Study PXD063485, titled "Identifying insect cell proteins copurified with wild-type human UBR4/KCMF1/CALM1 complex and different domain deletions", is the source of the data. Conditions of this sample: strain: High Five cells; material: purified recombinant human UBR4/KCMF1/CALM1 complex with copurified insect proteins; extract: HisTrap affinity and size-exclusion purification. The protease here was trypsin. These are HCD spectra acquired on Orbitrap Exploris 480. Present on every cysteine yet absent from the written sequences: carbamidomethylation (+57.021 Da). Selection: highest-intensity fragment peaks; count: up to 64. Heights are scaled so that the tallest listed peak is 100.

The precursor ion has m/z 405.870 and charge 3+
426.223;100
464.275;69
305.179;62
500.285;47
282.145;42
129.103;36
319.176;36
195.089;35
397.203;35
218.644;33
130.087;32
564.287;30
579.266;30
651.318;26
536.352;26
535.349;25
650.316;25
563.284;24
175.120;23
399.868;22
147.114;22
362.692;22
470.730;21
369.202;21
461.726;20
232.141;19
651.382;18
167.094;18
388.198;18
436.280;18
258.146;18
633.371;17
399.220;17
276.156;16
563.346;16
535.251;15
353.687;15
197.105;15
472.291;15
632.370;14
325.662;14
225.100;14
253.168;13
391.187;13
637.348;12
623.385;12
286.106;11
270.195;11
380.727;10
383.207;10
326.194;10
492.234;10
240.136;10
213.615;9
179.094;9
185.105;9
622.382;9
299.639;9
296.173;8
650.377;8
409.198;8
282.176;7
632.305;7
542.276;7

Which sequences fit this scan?
1. LRTEHSSEEK, 0.99

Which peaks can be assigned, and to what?
y1 147.114, y2 276.156, y4 492.234, y5 579.266, b2 270.195, b4 500.285, b5 637.348, b5++ 319.176, b6++ 362.692, b8++ 470.730, b9++ 535.251, y1-H2O 129.103, y1-NH3 130.087, y2-H2O 258.146, b2-NH3 253.168, b6-H2O++ 353.687, b7-H2O++ 397.203, b8-H2O++ 461.726, a4 472.291, parent-H2O+++ 399.868

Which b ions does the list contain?
b2, b4, b5, b6, b8 and b9.

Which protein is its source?
FACT complex subunit (LOC113504542, A0A7E5WQQ8), residues 470 to 479.